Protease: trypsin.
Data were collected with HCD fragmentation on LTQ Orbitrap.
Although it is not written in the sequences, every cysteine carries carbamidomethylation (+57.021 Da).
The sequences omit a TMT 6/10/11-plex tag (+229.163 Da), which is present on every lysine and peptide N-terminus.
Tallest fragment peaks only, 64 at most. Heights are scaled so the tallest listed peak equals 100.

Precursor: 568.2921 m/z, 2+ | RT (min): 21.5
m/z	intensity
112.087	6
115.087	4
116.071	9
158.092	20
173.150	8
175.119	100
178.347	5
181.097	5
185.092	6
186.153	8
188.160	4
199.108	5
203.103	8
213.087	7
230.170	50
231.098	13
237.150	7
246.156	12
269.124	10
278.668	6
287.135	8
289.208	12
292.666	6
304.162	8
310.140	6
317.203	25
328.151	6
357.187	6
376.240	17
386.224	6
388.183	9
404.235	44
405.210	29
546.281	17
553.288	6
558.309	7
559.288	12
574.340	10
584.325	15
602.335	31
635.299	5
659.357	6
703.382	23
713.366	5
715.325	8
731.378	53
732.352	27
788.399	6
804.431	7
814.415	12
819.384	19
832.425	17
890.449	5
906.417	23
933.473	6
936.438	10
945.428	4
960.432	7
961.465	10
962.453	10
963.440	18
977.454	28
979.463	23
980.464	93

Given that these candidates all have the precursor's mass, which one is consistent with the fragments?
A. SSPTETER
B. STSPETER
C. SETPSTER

Answer: A

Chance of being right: 0.99
Fragment annotation:
175.119 y1 +R
304.162 y2 +E
405.210 y3 +T
635.299 y5 +TE
732.352 y6 +P
819.384 y7 +S
317.203 b1 +S
404.235 b2 +S
602.335 b4 +PT
731.378 b5 +E
832.425 b6 +T
961.465 b7 +E
158.092 y1-NH3
287.135 y2-NH3
388.183 y3-NH3
715.325 y6-NH3
386.224 b2-H2O
584.325 b4-H2O
713.366 b5-H2O
814.415 b6-H2O
289.208 a1
376.240 a2
574.340 a4
703.382 a5
804.431 a6
933.473 a7
559.288 prec-H2O^2
181.097 internal-PT-H2O
185.092 internal-SP
199.108 internal-PT
203.103 internal-TE-CO
213.087 internal-TE-H2O
231.098 internal-TE
310.140 internal-PTE-H2O
328.151 internal-PTE
112.087 imm. R-NH3
230.170 cleaved tag